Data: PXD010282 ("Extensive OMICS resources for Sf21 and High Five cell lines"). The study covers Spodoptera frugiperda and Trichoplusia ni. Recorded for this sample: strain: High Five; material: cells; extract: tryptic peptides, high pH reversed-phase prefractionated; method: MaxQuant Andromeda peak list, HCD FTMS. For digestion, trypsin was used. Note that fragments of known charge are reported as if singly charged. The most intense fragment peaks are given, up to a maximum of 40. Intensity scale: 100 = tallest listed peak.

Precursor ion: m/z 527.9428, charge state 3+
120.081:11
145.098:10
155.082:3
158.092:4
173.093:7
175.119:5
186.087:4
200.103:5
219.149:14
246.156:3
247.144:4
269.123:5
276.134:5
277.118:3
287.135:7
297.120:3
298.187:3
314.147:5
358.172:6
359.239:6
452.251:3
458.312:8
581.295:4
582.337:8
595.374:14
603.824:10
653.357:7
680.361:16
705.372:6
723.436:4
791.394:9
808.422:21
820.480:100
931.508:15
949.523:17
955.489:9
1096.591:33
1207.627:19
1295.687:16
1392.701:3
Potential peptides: {"ATNAQFEPQHVLAR": "99%"}
Formula: C69H108N22O21
Theoretical neutral mass: 1580.8059 Da
Backbone bonds with an ion: 11 of 13
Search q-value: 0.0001
Neutral mass: 1580.807 Da
Order not fixed by the main ion series: A1-T2, P8-Q9
Ion assignments:
120.081 immonium F
145.098 a2
155.082 b2-H2O
158.092 y1-NH3
173.093 b2
175.119 y1
186.087 internal NA
200.103 internal AQ
246.156 y2
269.123 b3-H2O
276.134 internal QF
277.118 internal FE
287.135 b3
298.187 y5 2+
314.147 internal NAQ
358.172 b4
359.239 y3
458.312 y4
595.374 y5
603.824 y10-H2O 2+
705.372 y12 2+
820.480 y7
931.508 y8-H2O
949.523 y8
1096.591 y9
1207.627 y10-NH3
1295.687 y11
1392.701 y12-NH3